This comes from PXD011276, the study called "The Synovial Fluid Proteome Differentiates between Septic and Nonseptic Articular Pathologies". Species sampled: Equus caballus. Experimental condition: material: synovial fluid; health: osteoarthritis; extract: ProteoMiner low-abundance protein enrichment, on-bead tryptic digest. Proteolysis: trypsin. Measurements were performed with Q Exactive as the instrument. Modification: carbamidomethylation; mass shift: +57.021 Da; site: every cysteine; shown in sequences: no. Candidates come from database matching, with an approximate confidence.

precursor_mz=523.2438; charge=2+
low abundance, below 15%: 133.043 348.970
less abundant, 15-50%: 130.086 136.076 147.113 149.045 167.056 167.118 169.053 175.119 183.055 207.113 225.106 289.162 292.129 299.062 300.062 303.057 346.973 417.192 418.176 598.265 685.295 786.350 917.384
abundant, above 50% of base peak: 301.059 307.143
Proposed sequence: KMTSYQCK (confidence 99%)
Error: -0.2 ppm | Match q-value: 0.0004 | Protein's organism: Equus caballus | Order taken from the database: Y5-Q6
Peak annotations: 130.086 y1-NH3+; 133.043 imm. C(cam); 136.076 imm. Y; 147.113 y1+; 307.143 y2+; 417.192 y3-H2O+; 418.176 y3-NH3+; 598.265 y4+; 685.295 y5+; 786.350 y6+; 917.384 y7+